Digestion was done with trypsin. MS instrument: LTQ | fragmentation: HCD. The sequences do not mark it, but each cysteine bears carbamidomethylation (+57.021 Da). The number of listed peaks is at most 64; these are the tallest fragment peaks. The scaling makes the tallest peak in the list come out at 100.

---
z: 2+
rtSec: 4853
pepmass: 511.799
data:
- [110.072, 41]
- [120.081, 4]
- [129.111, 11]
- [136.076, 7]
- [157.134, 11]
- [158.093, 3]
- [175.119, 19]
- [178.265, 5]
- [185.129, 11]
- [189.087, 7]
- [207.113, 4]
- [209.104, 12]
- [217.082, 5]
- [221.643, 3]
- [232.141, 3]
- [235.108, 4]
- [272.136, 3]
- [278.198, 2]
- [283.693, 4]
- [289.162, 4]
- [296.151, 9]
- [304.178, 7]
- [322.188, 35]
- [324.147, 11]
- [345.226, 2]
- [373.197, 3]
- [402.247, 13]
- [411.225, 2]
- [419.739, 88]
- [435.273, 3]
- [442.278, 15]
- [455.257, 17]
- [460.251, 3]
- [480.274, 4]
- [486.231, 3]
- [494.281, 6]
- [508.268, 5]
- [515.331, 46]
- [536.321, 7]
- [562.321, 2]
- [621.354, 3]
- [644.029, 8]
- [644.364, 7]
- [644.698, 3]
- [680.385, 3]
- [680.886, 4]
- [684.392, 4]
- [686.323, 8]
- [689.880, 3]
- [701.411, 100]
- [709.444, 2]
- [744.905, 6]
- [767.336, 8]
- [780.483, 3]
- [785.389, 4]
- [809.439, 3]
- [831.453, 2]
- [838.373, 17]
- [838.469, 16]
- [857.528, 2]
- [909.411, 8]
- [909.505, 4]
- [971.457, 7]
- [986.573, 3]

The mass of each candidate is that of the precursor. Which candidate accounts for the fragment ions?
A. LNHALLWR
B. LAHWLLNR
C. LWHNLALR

B

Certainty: 99%
Assigned peaks: imm. H at 110.072 | a2 at 157.134 | y1-NH3 at 158.093 | y1 at 175.119 | b2 at 185.129 | int. AH at 209.104 | y2-NH3 at 272.136 | y2 at 289.162 | int. HW-CO at 296.151 | b3-H2O at 304.178 | b3 at 322.188 | int. HW at 324.147 | y3 at 402.247 | y6-NH3^2 at 411.225 | y6^2 at 419.739 | y7^2 at 455.257 | a4 at 480.274 | b4 at 508.268 | y4 at 515.331 | b5 at 621.354 | y5 at 701.411 | b7-NH3 at 831.453 | y6 at 838.469 | y7 at 909.505